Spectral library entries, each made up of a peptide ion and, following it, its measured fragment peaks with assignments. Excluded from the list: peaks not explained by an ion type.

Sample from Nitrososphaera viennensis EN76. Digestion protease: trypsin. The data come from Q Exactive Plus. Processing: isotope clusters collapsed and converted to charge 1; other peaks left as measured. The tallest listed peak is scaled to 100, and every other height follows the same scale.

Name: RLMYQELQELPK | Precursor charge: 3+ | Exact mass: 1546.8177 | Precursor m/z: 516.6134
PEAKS
129.102 16 y1-H2O
130.086 6 y1-NH3
136.076 100 immonium Y
147.113 22 y1
226.155 17 y2-H2O
240.098 3 int. QE-H2O
242.149 10 int. LQ
244.165 97 y2
258.108 25 int. QE
270.193 17 b2
292.129 12 int. YQ
353.181 12 int. QEL-H2O
357.250 19 y3
371.192 25 int. QEL
373.237 17 a3
401.233 87 b3
484.275 4 int. LQEL
486.292 15 y4
500.234 3 int. ELQE
536.300 27 a4
564.296 76 b4
596.338 6 y5-H2O
597.324 20 y5-NH3
614.352 32 y5
664.360 7 a5
692.353 43 b5
727.435 28 y6
793.400 16 a6
804.372 16 b6-NH3
821.396 59 b6
856.478 23 y7
934.482 2 b7
ID confidence: 99%

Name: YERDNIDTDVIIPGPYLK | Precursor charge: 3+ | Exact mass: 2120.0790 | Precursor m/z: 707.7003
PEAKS
155.081 3 int. PG
185.165 2 int. VI-CO
199.071 2 int. DT-H2O
213.159 3 int. VI
217.082 3 int. DT
260.196 3 y2
314.099 3 int. DTD-H2O
318.145 1 int. GPY
332.108 3 int. DTD
374.207 1 int. PYL
415.197 10 int. PGPY
520.313 9 y4
528.282 9 int. PGPYL
552.735 3 b9-H2O++
577.334 7 y5
674.387 100 y6
678.286 5 b5
763.374 2 a6
787.470 21 y7
791.369 8 b6
900.558 10 y8
906.398 13 b7
1104.464 2 b9-H2O
1122.470 63 b9
1193.538 2 a10
1221.540 28 b10
1306.631 4 a11
1334.627 9 b11
ID confidence: 99%

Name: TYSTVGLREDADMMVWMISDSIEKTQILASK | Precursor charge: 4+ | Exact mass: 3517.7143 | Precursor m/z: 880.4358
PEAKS
258.159 6 int. VW-CO
265.118 100 b2
286.156 13 int. VW
290.132 21 int. WM-CO
305.182 44 y3
318.127 21 int. WM
334.138 8 b3-H2O
352.150 10 b3
403.181 5 int. ISDS
418.267 31 y4
431.214 6 int. WMI
435.188 7 b4-H2O
531.349 9 y5
654.804 8 b12++
760.459 25 y7
888.550 5 y8
928.410 5 b16++
1017.594 37 y9
1040.552 8 y18++
1122.531 8 b10
1130.683 8 y10
1217.709 6 y11
1290.579 5 b12-H2O
1308.599 58 b12
1332.735 20 y12
1419.769 34 y13
1439.637 17 b13
1532.851 94 y14
1663.892 66 y15
1669.740 10 b15
1849.979 94 y16
1949.034 29 y17
ID confidence: 99%

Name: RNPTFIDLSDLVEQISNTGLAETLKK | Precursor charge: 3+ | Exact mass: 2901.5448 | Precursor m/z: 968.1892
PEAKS
229.118 7 int. ID
258.109 11 int. EQ
271.151 6 b2
275.208 7 y2
388.292 4 y3
479.258 5 b8++
489.341 4 y4
618.377 6 y5
689.419 7 y6
729.405 28 b6
766.409 4 y14++
844.433 11 b7
859.519 14 y8
960.571 7 y9
1074.624 19 y10
1159.573 98 b10
1161.646 100 y11
1272.651 42 b11
1274.717 43 y12
1371.720 25 b12
1385.755 6 y13-NH3
1402.796 11 y13
1500.767 26 b13
1531.842 29 y14
1628.816 7 b14
ID confidence: 99%

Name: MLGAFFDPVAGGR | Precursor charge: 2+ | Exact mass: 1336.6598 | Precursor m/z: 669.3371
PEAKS
104.053 18 immonium M
120.081 16 immonium F
171.113 2 int. LG
217.137 69 a2
242.150 8 int. LGA
245.132 24 b2
276.134 10 int. GAF
289.162 4 y3
302.153 29 b3
345.195 9 a4
360.199 5 y4
373.191 7 b4
410.170 2 int. FFD
539.293 1 y6-NH3
556.320 100 y6
671.348 18 y7
818.416 28 y8
965.483 31 y9
1036.514 5 y10
1093.540 43 y11
ID confidence: 99%